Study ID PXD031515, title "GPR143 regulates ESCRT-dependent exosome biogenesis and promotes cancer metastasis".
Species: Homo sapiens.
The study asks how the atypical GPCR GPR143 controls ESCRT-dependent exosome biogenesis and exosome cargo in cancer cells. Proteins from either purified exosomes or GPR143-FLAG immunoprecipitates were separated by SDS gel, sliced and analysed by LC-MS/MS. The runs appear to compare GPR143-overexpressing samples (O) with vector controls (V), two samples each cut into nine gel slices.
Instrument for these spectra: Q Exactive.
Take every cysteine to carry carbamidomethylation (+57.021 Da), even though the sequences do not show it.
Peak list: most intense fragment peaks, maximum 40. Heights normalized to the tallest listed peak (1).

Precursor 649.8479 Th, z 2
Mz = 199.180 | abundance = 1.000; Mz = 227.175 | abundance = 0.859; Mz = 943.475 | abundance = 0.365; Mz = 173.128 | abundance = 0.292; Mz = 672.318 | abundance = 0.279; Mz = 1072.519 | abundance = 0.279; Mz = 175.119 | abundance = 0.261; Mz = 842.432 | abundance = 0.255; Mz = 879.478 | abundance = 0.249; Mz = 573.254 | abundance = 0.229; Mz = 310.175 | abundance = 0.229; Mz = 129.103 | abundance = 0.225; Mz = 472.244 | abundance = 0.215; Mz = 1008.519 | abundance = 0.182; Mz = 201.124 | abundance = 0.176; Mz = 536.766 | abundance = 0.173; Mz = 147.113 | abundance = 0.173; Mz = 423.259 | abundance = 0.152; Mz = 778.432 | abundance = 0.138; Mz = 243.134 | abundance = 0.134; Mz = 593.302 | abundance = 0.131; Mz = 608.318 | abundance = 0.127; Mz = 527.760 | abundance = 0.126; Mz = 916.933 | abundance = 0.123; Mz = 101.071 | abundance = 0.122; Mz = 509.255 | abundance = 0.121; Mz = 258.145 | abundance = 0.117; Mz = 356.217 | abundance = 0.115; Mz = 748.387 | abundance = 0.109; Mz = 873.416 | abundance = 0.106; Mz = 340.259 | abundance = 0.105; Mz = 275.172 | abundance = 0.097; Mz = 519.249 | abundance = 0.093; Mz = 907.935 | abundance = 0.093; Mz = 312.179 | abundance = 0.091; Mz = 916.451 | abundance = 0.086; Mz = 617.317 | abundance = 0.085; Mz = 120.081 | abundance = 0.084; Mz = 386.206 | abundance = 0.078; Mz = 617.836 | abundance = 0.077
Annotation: a2 199.180; b2 227.175; y8 943.475; y5 672.318; y9 1072.519; y1 175.119; y7 842.432; y8-CH4SO 879.478; y4 573.254; y8²⁺ 472.244; y9-CH4SO 1008.519; y9²⁺ 536.766; y7-CH4SO 778.432; int(LE) 243.134; y10²⁺ 593.302; y5-CH4SO 608.318; y9-H2O²⁺ 527.760; y4-CH4SO 509.255; b3 356.217; y2 312.179
Shortlist:
1. LLETGLVNM[+15.9949]HR (99%)
Mods: oxidation on M9; Calculated mass: 1297.6813 Da; Precursor error: -0.0 ppm; Intensity explained: 67%; From protein: Protein MON2 homolog (MON2, Q7Z3U7); Residues: 798-808; Taxon: Homo sapiens; Observed mass: 1297.681 Da; Order not shown by the fragments: G5-L6, N8-M9